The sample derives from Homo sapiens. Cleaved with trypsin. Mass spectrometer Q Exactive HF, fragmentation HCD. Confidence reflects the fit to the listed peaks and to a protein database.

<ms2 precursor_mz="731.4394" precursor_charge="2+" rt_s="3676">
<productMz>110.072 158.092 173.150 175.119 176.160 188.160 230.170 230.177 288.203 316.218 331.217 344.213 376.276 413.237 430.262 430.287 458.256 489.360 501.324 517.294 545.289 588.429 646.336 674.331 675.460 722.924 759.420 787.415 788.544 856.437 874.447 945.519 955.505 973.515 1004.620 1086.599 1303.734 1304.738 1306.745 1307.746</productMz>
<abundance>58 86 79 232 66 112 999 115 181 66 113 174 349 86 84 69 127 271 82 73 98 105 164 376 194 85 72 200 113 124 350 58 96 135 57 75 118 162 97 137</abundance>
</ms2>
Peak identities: 376.276: y1, 489.360: y2, 588.429: y3, 675.460: y4, 788.544: y5, 1004.620: y7, 344.213: b1, 458.256: b2, 545.289: b3, 674.331: b4, 787.415: b5, 874.447: b6, 973.515: b7, 1086.599: b8, 856.437: b6-18, 955.505: b7-18, 316.218: a1, 430.262: a2, 517.294: a3, 646.336: a4, 759.420: a5, 945.519: a7, 722.924: precursor-17^2, 230.170: tag ion
Best candidate: (tmt)-NNSELSVLK(tmt), very high, 99%
PTMs: a TMT 6/10/11-plex tag on the N-terminus and a TMT 6/10/11-plex tag on K9 | Mass error: +2.6 ppm | Matched intensity: 71% | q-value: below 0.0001 | Protein: Epidermal growth factor receptor kinase substrate 8 (EPS8, Q12929) | Position in protein: 546-554 | Organism: Homo sapiens | Measured neutral mass: 1460.864 Da | Order not fixed by the main ion series: none